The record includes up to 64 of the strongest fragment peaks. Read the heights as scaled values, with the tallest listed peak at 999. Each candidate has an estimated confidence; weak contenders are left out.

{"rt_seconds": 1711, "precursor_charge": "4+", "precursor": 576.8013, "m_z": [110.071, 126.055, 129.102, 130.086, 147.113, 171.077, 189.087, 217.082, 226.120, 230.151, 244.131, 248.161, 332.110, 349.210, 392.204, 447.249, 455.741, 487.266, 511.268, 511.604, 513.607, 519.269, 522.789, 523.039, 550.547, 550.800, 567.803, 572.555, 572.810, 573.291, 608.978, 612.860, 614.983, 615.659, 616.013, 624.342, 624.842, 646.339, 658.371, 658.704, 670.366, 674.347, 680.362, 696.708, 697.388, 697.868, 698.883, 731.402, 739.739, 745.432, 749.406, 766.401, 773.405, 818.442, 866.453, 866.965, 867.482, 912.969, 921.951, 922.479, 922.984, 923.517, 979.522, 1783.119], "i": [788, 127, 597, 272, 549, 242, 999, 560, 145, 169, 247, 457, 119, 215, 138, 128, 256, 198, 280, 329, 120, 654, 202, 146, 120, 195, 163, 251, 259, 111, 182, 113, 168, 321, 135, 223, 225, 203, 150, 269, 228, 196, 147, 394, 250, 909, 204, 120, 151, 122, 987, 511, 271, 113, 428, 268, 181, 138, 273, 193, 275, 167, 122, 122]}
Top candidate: SEDKITVHFINRDGETLTTK
ID confidence: high, 99%
Mods: none; Precursor error: +0.2 ppm; Measured neutral mass: 2303.176 Da; Residues the ladder does not order: S1-E2, I10-D13, G14-T16
Fragment matches: imm H (110.071), y1-H2O (129.102), y1-NH3 (130.086), y1 (147.113), a2 (189.087), b2 (217.082), y2-H2O (230.151), internal DK (244.131), y2 (248.161), b3 (332.110), y3 (349.210), b8 2+ (455.741), y13 3+ (511.268), y13 3+ isotope (511.604), b13 3+ (519.269), precursor-NH3 4+ (572.555), precursor-NH3 4+ isotope (572.810), b5 (573.291), b16 3+ (614.983), y16 3+ (615.659), y11 2+ (624.342), y11 2+ isotope (624.842), a6 (646.339), y17 3+ (658.371), y17 3+ isotope (658.704), b6 (674.347), y18 3+ (696.708), y12 2+ (697.868), y7-H2O (731.402), y7 (749.406), y13 2+ (766.401), b7 (773.405), y15 2+ (866.453), b16 2+ (921.951), y16 2+ (922.984)

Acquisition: Taxon: Homo sapiens. Fragmentation: HCD.